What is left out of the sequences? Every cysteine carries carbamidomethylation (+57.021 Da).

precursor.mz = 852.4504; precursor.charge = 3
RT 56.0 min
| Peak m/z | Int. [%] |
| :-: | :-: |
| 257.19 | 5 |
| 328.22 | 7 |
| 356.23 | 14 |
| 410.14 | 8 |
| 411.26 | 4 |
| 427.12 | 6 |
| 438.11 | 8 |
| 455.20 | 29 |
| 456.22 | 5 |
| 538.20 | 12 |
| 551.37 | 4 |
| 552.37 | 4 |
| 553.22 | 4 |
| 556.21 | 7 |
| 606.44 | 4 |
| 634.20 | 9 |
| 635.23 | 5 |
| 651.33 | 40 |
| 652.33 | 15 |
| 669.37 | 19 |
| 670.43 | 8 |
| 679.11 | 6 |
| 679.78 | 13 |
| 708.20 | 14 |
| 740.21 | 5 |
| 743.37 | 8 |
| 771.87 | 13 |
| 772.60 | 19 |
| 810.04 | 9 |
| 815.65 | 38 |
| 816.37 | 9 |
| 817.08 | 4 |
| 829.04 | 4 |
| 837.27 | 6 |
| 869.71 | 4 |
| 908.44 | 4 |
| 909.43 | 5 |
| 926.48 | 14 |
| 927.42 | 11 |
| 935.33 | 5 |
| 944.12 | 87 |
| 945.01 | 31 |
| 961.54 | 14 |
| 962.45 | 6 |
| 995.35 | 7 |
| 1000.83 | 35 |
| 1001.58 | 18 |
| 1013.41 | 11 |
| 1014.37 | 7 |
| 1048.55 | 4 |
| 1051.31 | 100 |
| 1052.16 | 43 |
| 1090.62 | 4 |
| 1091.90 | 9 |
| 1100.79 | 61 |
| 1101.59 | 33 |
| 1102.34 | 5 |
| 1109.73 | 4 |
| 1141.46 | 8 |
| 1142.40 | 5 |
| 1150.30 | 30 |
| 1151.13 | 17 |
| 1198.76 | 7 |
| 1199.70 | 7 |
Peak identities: y3+ +VWK[+6.0201] at 438.11 | y4+ +L at 551.37 | y8+ at 961.54 | y9+ +S at 1048.55 | y12++ +ATH at 679.78 | y13++ +G at 708.20 | y14++ +A at 743.37 | y15++ +G at 771.87 | y16++ +S at 815.65 | y18++ +WA at 944.12 | y19++ +I at 1000.83 | y20++ +T at 1051.31 | y21++ +V at 1100.79 | y22++ +V at 1150.30 | y23+++ +Q at 810.04 | b3+ +AGQ at 257.19 | b4+ +V at 356.23 | b5+ +V at 455.20 | b6+ +T at 556.21 | b7+ +I at 669.37 | b9+ +WA at 926.48 | b10+ +S at 1013.41 | b7-H2O+ at 651.33 | b9-H2O+ at 908.44 | b9-NH3+ at 909.43 | a4+ at 328.22 | b6-H2O+ or y16-H2O+++ at 538.20 | b5+ iso1 at 456.22 | b7+ iso1 at 670.43 | y8+ iso1 at 962.45 | b10+ iso1 at 1014.37
Hits: {"AGQVVTIWASGAGATHSPPTDLVWK[+6.0201]": "99%"}
Molecular formula: C110[13C]6H177N31O34 | Explained intensity: 66% | Protein match: Prelamin-A/C (Lmna, P48678) | Species: Mus musculus

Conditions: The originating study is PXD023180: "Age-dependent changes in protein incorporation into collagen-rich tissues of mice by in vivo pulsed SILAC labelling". organism=Mus musculus. Conditions of this sample: treatment: pulsed SILAC heavy lysine diet. Proteins were digested with trypsin. Fragmentation technique: CID. Low-resolution MS/MS; allow 0.5 m/z on fragment masses.